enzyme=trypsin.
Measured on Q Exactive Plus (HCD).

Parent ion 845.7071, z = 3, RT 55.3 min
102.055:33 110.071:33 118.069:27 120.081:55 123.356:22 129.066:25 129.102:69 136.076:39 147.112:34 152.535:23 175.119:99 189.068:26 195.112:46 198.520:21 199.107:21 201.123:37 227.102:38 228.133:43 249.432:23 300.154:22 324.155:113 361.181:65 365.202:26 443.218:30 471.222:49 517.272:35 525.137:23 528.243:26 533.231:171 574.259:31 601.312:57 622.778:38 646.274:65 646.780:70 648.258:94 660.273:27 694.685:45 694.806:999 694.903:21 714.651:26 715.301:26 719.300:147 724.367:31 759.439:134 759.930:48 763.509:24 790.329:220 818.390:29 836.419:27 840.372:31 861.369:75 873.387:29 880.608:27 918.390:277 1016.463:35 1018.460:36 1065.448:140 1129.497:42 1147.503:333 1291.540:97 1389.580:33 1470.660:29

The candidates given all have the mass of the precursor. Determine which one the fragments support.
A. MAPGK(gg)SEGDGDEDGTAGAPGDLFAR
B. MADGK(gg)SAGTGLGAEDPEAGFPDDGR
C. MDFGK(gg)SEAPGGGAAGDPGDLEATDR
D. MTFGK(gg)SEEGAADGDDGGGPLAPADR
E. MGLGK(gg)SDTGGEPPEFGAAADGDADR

The answer is E. Matching b and y ions: 2 for A, 1 for B, 1 for C, 2 for D and 20 for E.

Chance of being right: 99%
Fragment assignments:
175.119: y1
361.181: y3
533.231: y5
648.258: y6
719.300: y7
790.329: y8
861.369: y9
918.390: y10
1065.448: y11
1291.540: y13
646.274: y13^2
694.806: y14^2
189.068: b2
601.312: b5
1018.460: b10
1147.503: b11
574.259: b11^2
622.778: b12^2
1470.660: b14
873.387: b17^2
1129.497: b11-H2O
129.066: int. GA
195.112: int. PP
199.107: int. EP-CO
227.102: int. EP
228.133: int. GLG
324.155: int. EPP
471.222: int. PPEF
528.243: int. PPEFG
102.055: imm. E
120.081: imm. F
646.780: y13^2 13C